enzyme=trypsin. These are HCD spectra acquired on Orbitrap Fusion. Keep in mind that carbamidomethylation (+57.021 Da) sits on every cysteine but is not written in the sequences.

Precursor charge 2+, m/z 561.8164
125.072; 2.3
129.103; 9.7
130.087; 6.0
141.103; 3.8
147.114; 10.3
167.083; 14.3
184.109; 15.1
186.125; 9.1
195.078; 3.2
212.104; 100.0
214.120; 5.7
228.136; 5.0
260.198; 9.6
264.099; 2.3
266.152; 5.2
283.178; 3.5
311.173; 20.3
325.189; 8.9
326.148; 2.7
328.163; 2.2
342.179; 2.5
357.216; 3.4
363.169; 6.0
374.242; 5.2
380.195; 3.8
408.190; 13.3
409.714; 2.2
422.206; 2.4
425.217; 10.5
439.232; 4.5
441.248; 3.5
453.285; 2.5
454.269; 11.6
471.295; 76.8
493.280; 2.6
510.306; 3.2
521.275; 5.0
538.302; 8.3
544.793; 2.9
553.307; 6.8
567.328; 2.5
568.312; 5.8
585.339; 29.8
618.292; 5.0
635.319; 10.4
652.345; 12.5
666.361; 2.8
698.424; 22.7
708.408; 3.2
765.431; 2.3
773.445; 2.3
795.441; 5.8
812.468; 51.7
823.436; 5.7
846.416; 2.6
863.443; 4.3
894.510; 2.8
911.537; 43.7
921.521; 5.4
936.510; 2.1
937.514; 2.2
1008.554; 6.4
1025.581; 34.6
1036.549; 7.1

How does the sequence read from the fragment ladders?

At charge 2+, a precursor m/z of 561.8164 gives a neutral mass of 1121.618 Da.

With water plus a proton (19.018) as the starting point, the y ladder from the C-terminus reads:
y1 147.114: +128.096 = K
y2 260.198: +113.084 = L/I
y3 374.242: +114.044 = N
y4 471.295: +97.053 = P
y5 585.339: +114.044 = N
y6 698.424: +113.085 = L/I
y7 812.468: +114.044 = N
y8 911.537: +99.069 = V
y9 1025.581: +114.044 = N
How far from the last y ion to MH+? 97.04 = P

b series, read from the N-terminus, starting from a proton (1.007):
b2 212.104: +211.097 = a gap that could be N + P
b3 311.173: +99.069 = V
b4 425.217: +114.044 = N
b5 538.302: +113.085 = L/I
b6 652.345: +114.043 = N
b8 863.443: +211.098 = a gap that could be N + P
Delta mass, final b ion to full peptide (MH+ minus water): 241.17 = a gap that could be K + L/I

PNVNLNPNLK, calculated mass 1121.619 Da, is the peptide that was matched. The mass differences alone cannot distinguish L from I.

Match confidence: near certain
Peaks accounted for:
y1 147.114
y2 260.198
y3 374.242
y4 471.295
y5 585.339
y6 698.424
y7 812.468
y8 911.537
y9 1025.581
b2 212.104
b3 311.173
b4 425.217
b5 538.302
b6 652.345
b8 863.443
y1-H2O 129.103
y1-NH3 130.087
y3-NH3 357.216
y4-H2O 453.285
y4-NH3 454.269
y5-NH3 568.312
y7-NH3 795.441
y8-NH3 894.510
y9-NH3 1008.554
b2-NH3 195.078
b4-NH3 408.190
b5-NH3 521.275
b6-NH3 635.319
b8-NH3 846.416
a2 184.109
a3 283.178
a5 510.306
prec-NH3++ 553.307
internal NV-CO 186.125
internal NV 214.120
internal NL 228.136
internal LNP 325.189
internal NPN 326.148
internal NVN 328.163
internal NLN 342.179
internal NLNP 439.232
internal NVNL 441.248